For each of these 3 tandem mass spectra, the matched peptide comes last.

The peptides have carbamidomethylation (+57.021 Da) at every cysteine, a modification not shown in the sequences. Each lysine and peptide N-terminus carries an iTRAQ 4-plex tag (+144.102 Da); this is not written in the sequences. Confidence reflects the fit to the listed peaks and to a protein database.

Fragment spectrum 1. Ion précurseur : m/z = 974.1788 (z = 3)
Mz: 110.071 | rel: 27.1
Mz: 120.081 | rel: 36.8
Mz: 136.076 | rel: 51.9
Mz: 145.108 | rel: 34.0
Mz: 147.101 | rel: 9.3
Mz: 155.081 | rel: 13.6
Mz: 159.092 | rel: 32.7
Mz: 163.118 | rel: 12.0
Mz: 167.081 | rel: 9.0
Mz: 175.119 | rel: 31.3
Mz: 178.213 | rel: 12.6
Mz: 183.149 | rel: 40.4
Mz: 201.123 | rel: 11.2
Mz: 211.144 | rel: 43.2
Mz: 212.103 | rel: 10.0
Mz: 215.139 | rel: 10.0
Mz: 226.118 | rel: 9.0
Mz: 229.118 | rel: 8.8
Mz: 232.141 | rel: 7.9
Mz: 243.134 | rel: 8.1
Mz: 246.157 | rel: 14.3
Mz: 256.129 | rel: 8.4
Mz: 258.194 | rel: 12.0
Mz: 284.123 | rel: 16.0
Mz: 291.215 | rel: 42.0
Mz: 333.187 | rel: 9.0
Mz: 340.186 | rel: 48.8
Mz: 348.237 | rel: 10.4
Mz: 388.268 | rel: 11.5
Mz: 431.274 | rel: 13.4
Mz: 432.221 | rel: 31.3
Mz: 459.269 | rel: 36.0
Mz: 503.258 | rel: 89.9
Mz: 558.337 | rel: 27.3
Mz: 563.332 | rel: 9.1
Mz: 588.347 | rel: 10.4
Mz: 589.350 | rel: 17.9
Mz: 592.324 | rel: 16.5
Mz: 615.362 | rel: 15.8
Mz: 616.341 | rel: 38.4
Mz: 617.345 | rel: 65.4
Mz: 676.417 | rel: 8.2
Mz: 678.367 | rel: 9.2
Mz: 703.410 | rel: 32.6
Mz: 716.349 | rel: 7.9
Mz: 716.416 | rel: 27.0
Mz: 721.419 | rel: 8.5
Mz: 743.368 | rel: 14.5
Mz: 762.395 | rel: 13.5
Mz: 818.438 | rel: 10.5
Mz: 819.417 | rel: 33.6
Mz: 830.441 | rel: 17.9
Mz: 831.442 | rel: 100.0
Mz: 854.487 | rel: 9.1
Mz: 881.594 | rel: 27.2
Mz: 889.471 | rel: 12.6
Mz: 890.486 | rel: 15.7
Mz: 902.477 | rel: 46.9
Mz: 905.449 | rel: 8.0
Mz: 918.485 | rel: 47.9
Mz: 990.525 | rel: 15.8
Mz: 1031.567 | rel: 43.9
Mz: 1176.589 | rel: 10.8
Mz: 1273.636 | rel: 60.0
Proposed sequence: SNLVGM(+15.99)GVIPLEYLPGETADSLGLTGR isolated at M+1
How sure: 99%
Protein's organism: Mus musculus | Measured neutral mass: 2919.515 Da (M+1 peak)
Matched peaks:
Mz: 110.071 | rel: 27.1 | assignment: unknown
Mz: 120.081 | rel: 36.8 | assignment: unknown
Mz: 136.076 | rel: 51.9 | assignment: imm Y
Mz: 145.108 | rel: 34.0 | assignment: tag ion
Mz: 147.101 | rel: 9.3 | assignment: unknown
Mz: 155.081 | rel: 13.6 | assignment: unknown
Mz: 159.092 | rel: 32.7 | assignment: unknown
Mz: 163.118 | rel: 12.0 | assignment: unknown
Mz: 167.081 | rel: 9.0 | assignment: unknown
Mz: 175.119 | rel: 31.3 | assignment: y1
Mz: 178.213 | rel: 12.6 | assignment: unknown
Mz: 183.149 | rel: 40.4 | assignment: unknown
Mz: 201.123 | rel: 11.2 | assignment: unknown
Mz: 211.144 | rel: 43.2 | assignment: unknown
Mz: 212.103 | rel: 10.0 | assignment: unknown
Mz: 215.139 | rel: 10.0 | assignment: unknown
Mz: 226.118 | rel: 9.0 | assignment: unknown
Mz: 229.118 | rel: 8.8 | assignment: unknown
Mz: 232.141 | rel: 7.9 | assignment: b1
Mz: 243.134 | rel: 8.1 | assignment: unknown
Mz: 246.157 | rel: 14.3 | assignment: unknown
Mz: 256.129 | rel: 8.4 | assignment: unknown
Mz: 258.194 | rel: 12.0 | assignment: unknown
Mz: 284.123 | rel: 16.0 | assignment: int(PGE)
Mz: 291.215 | rel: 42.0 | assignment: unknown
Mz: 333.187 | rel: 9.0 | assignment: y3
Mz: 340.186 | rel: 48.8 | assignment: int(PLE)
Mz: 348.237 | rel: 10.4 | assignment: unknown
Mz: 388.268 | rel: 11.5 | assignment: unknown
Mz: 431.274 | rel: 13.4 | assignment: a3
Mz: 432.221 | rel: 31.3 | assignment: unknown
Mz: 459.269 | rel: 36.0 | assignment: b3
Mz: 503.258 | rel: 89.9 | assignment: unknown
Mz: 558.337 | rel: 27.3 | assignment: b4
Mz: 563.332 | rel: 9.1 | assignment: unknown
Mz: 588.347 | rel: 10.4 | assignment: unknown
Mz: 589.350 | rel: 17.9 | assignment: unknown
Mz: 592.324 | rel: 16.5 | assignment: unknown
Mz: 615.362 | rel: 15.8 | assignment: b5
Mz: 616.341 | rel: 38.4 | assignment: unknown
Mz: 617.345 | rel: 65.4 | assignment: unknown
Mz: 676.417 | rel: 8.2 | assignment: unknown
Mz: 678.367 | rel: 9.2 | assignment: unknown
Mz: 703.410 | rel: 32.6 | assignment: y7
Mz: 716.349 | rel: 7.9 | assignment: unknown
Mz: 716.416 | rel: 27.0 | assignment: unknown
Mz: 721.419 | rel: 8.5 | assignment: unknown
Mz: 743.368 | rel: 14.5 | assignment: unknown
Mz: 762.395 | rel: 13.5 | assignment: b6
Mz: 818.438 | rel: 10.5 | assignment: y8
Mz: 819.417 | rel: 33.6 | assignment: b7
Mz: 830.441 | rel: 17.9 | assignment: unknown
Mz: 831.442 | rel: 100.0 | assignment: unknown
Mz: 854.487 | rel: 9.1 | assignment: b8-CH4SO
Mz: 881.594 | rel: 27.2 | assignment: unknown
Mz: 889.471 | rel: 12.6 | assignment: y9
Mz: 890.486 | rel: 15.7 | assignment: a8
Mz: 902.477 | rel: 46.9 | assignment: unknown
Mz: 905.449 | rel: 8.0 | assignment: unknown
Mz: 918.485 | rel: 47.9 | assignment: b8
Mz: 990.525 | rel: 15.8 | assignment: y10
Mz: 1031.567 | rel: 43.9 | assignment: b9
Mz: 1176.589 | rel: 10.8 | assignment: y12
Mz: 1273.636 | rel: 60.0 | assignment: y13

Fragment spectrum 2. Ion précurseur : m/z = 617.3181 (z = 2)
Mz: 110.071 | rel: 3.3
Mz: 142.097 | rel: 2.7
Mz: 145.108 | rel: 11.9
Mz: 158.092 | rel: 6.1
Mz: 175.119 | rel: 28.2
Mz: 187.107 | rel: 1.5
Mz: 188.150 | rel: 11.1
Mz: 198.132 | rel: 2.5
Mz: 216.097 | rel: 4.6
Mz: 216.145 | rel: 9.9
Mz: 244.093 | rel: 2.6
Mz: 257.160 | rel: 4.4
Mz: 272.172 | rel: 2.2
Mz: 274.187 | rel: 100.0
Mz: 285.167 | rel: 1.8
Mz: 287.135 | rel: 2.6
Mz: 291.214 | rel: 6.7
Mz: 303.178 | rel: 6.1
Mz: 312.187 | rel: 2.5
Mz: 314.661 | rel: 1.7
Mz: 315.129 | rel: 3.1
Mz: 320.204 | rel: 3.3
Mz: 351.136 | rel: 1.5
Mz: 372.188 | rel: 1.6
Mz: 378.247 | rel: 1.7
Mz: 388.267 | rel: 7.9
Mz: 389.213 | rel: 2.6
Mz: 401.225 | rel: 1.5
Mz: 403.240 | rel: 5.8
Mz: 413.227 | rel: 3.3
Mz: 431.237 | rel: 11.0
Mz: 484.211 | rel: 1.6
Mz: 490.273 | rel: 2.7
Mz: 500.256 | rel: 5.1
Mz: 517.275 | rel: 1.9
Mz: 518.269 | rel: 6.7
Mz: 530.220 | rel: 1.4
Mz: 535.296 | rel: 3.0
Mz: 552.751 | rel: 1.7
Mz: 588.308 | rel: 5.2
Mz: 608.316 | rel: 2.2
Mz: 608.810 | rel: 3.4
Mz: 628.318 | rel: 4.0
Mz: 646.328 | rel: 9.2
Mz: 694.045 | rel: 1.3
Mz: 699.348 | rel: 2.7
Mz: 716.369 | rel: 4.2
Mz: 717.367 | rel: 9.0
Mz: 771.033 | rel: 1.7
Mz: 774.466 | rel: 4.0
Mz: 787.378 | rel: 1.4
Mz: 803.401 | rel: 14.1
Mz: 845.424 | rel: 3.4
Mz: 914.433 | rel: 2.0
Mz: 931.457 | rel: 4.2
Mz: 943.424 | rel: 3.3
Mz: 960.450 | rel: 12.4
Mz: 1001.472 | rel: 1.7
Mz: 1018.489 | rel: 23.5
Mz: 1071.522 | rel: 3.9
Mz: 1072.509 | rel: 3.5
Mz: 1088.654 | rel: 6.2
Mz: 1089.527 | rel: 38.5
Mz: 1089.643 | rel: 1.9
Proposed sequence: ASQSQAQDVR
How sure: 99%
Protein's organism: Mus musculus | Measured neutral mass: 1232.622 Da
Matched peaks:
Mz: 110.071 | rel: 3.3 | assignment: unknown
Mz: 142.097 | rel: 2.7 | assignment: unknown
Mz: 145.108 | rel: 11.9 | assignment: tag ion
Mz: 158.092 | rel: 6.1 | assignment: y1-NH3
Mz: 175.119 | rel: 28.2 | assignment: y1
Mz: 187.107 | rel: 1.5 | assignment: unknown
Mz: 188.150 | rel: 11.1 | assignment: a1
Mz: 198.132 | rel: 2.5 | assignment: unknown
Mz: 216.097 | rel: 4.6 | assignment: int(SQ)
Mz: 216.145 | rel: 9.9 | assignment: b1
Mz: 244.093 | rel: 2.6 | assignment: int(QD)
Mz: 257.160 | rel: 4.4 | assignment: y2-NH3
Mz: 272.172 | rel: 2.2 | assignment: unknown
Mz: 274.187 | rel: 100.0 | assignment: y2
Mz: 285.167 | rel: 1.8 | assignment: b2-H2O
Mz: 287.135 | rel: 2.6 | assignment: int(SQA)
Mz: 291.214 | rel: 6.7 | assignment: unknown
Mz: 303.178 | rel: 6.1 | assignment: b2
Mz: 312.187 | rel: 2.5 | assignment: unknown
Mz: 314.661 | rel: 1.7 | assignment: unknown
Mz: 315.129 | rel: 3.1 | assignment: int(AQD)
Mz: 320.204 | rel: 3.3 | assignment: unknown
Mz: 351.136 | rel: 1.5 | assignment: unknown
Mz: 372.188 | rel: 1.6 | assignment: y3-NH3
Mz: 378.247 | rel: 1.7 | assignment: unknown
Mz: 388.267 | rel: 7.9 | assignment: unknown
Mz: 389.213 | rel: 2.6 | assignment: y3
Mz: 401.225 | rel: 1.5 | assignment: unknown
Mz: 403.240 | rel: 5.8 | assignment: a3
Mz: 413.227 | rel: 3.3 | assignment: b3-H2O
Mz: 431.237 | rel: 11.0 | assignment: b3
Mz: 484.211 | rel: 1.6 | assignment: unknown
Mz: 490.273 | rel: 2.7 | assignment: a4
Mz: 500.256 | rel: 5.1 | assignment: b4-H2O
Mz: 517.275 | rel: 1.9 | assignment: y4
Mz: 518.269 | rel: 6.7 | assignment: b4
Mz: 530.220 | rel: 1.4 | assignment: unknown
Mz: 535.296 | rel: 3.0 | assignment: unknown
Mz: 552.751 | rel: 1.7 | assignment: unknown
Mz: 588.308 | rel: 5.2 | assignment: y5
Mz: 608.316 | rel: 2.2 | assignment: parent-H2O++
Mz: 608.810 | rel: 3.4 | assignment: parent-NH3++
Mz: 628.318 | rel: 4.0 | assignment: b5-H2O
Mz: 646.328 | rel: 9.2 | assignment: b5
Mz: 694.045 | rel: 1.3 | assignment: unknown
Mz: 699.348 | rel: 2.7 | assignment: b6-H2O
Mz: 716.369 | rel: 4.2 | assignment: y6
Mz: 717.367 | rel: 9.0 | assignment: b6
Mz: 771.033 | rel: 1.7 | assignment: unknown
Mz: 774.466 | rel: 4.0 | assignment: unknown
Mz: 787.378 | rel: 1.4 | assignment: unknown
Mz: 803.401 | rel: 14.1 | assignment: y7
Mz: 845.424 | rel: 3.4 | assignment: b7
Mz: 914.433 | rel: 2.0 | assignment: y8-NH3
Mz: 931.457 | rel: 4.2 | assignment: y8
Mz: 943.424 | rel: 3.3 | assignment: b8-NH3
Mz: 960.450 | rel: 12.4 | assignment: b8
Mz: 1001.472 | rel: 1.7 | assignment: y9-NH3
Mz: 1018.489 | rel: 23.5 | assignment: y9
Mz: 1071.522 | rel: 3.9 | assignment: unknown
Mz: 1072.509 | rel: 3.5 | assignment: unknown
Mz: 1088.654 | rel: 6.2 | assignment: unknown
Mz: 1089.527 | rel: 38.5 | assignment: unknown
Mz: 1089.643 | rel: 1.9 | assignment: unknown

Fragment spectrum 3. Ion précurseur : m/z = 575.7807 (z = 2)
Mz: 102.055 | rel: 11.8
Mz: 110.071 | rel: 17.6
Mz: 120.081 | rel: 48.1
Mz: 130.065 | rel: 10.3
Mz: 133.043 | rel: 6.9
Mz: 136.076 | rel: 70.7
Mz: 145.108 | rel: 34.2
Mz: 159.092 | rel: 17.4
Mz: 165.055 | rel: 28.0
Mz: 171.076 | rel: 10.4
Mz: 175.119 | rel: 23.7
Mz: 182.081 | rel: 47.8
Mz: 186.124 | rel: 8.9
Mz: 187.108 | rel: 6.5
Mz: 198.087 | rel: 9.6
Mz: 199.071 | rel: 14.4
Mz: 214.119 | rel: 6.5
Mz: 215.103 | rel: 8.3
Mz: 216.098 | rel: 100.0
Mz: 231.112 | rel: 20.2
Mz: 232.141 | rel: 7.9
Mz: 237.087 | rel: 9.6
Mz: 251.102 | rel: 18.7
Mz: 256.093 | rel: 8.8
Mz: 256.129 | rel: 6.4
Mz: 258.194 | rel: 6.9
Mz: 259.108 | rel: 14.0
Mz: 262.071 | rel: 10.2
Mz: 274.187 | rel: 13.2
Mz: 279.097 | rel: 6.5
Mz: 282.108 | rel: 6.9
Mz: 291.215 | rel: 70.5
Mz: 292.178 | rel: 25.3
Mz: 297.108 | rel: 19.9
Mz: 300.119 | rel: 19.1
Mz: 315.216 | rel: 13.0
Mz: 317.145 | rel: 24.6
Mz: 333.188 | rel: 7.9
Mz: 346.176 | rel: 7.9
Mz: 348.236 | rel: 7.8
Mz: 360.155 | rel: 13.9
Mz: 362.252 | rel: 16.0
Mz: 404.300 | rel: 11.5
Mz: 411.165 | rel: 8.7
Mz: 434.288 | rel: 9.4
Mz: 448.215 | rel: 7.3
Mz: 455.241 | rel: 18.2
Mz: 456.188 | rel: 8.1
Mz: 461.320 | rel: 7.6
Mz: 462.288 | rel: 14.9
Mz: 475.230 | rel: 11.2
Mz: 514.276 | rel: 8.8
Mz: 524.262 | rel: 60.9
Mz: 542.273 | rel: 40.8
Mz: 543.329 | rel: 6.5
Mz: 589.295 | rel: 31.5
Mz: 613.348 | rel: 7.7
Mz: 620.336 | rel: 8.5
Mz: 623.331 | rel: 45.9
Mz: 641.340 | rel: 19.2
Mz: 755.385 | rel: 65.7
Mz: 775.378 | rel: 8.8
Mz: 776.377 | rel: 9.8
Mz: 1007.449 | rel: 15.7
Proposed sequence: FYSVNVDY
How sure: 99%
Protein's organism: Mus musculus | Measured neutral mass: 1149.547 Da
Matched peaks:
Mz: 102.055 | rel: 11.8 | assignment: unknown
Mz: 110.071 | rel: 17.6 | assignment: unknown
Mz: 120.081 | rel: 48.1 | assignment: imm F
Mz: 130.065 | rel: 10.3 | assignment: unknown
Mz: 133.043 | rel: 6.9 | assignment: unknown
Mz: 136.076 | rel: 70.7 | assignment: imm Y
Mz: 145.108 | rel: 34.2 | assignment: tag ion
Mz: 159.092 | rel: 17.4 | assignment: unknown
Mz: 165.055 | rel: 28.0 | assignment: unknown
Mz: 171.076 | rel: 10.4 | assignment: unknown
Mz: 175.119 | rel: 23.7 | assignment: unknown
Mz: 182.081 | rel: 47.8 | assignment: y1
Mz: 186.124 | rel: 8.9 | assignment: unknown
Mz: 187.108 | rel: 6.5 | assignment: unknown
Mz: 198.087 | rel: 9.6 | assignment: unknown
Mz: 199.071 | rel: 14.4 | assignment: unknown
Mz: 214.119 | rel: 6.5 | assignment: unknown
Mz: 215.103 | rel: 8.3 | assignment: unknown
Mz: 216.098 | rel: 100.0 | assignment: unknown
Mz: 231.112 | rel: 20.2 | assignment: unknown
Mz: 232.141 | rel: 7.9 | assignment: unknown
Mz: 237.087 | rel: 9.6 | assignment: unknown
Mz: 251.102 | rel: 18.7 | assignment: unknown
Mz: 256.093 | rel: 8.8 | assignment: unknown
Mz: 256.129 | rel: 6.4 | assignment: unknown
Mz: 258.194 | rel: 6.9 | assignment: unknown
Mz: 259.108 | rel: 14.0 | assignment: unknown
Mz: 262.071 | rel: 10.2 | assignment: unknown
Mz: 274.187 | rel: 13.2 | assignment: unknown
Mz: 279.097 | rel: 6.5 | assignment: y2-H2O
Mz: 282.108 | rel: 6.9 | assignment: unknown
Mz: 291.215 | rel: 70.5 | assignment: unknown
Mz: 292.178 | rel: 25.3 | assignment: b1
Mz: 297.108 | rel: 19.9 | assignment: y2
Mz: 300.119 | rel: 19.1 | assignment: unknown
Mz: 315.216 | rel: 13.0 | assignment: unknown
Mz: 317.145 | rel: 24.6 | assignment: unknown
Mz: 333.188 | rel: 7.9 | assignment: unknown
Mz: 346.176 | rel: 7.9 | assignment: unknown
Mz: 348.236 | rel: 7.8 | assignment: unknown
Mz: 360.155 | rel: 13.9 | assignment: unknown
Mz: 362.252 | rel: 16.0 | assignment: unknown
Mz: 404.300 | rel: 11.5 | assignment: unknown
Mz: 411.165 | rel: 8.7 | assignment: unknown
Mz: 434.288 | rel: 9.4 | assignment: unknown
Mz: 448.215 | rel: 7.3 | assignment: unknown
Mz: 455.241 | rel: 18.2 | assignment: b2
Mz: 456.188 | rel: 8.1 | assignment: unknown
Mz: 461.320 | rel: 7.6 | assignment: unknown
Mz: 462.288 | rel: 14.9 | assignment: unknown
Mz: 475.230 | rel: 11.2 | assignment: unknown
Mz: 514.276 | rel: 8.8 | assignment: a3
Mz: 524.262 | rel: 60.9 | assignment: b3-H2O
Mz: 542.273 | rel: 40.8 | assignment: b3
Mz: 543.329 | rel: 6.5 | assignment: unknown
Mz: 589.295 | rel: 31.5 | assignment: unknown
Mz: 613.348 | rel: 7.7 | assignment: a4
Mz: 620.336 | rel: 8.5 | assignment: unknown
Mz: 623.331 | rel: 45.9 | assignment: b4-H2O
Mz: 641.340 | rel: 19.2 | assignment: b4
Mz: 755.385 | rel: 65.7 | assignment: b5
Mz: 775.378 | rel: 8.8 | assignment: unknown
Mz: 776.377 | rel: 9.8 | assignment: unknown
Mz: 1007.449 | rel: 15.7 | assignment: unknown

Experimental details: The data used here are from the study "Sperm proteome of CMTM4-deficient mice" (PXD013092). The sample was taken from Mus musculus. Sample conditions: material: sperm; itraq mix: Cmtm4 knockout and wild type. The peptides result from digestion with trypsin. Analysis was carried out on Q Exactive.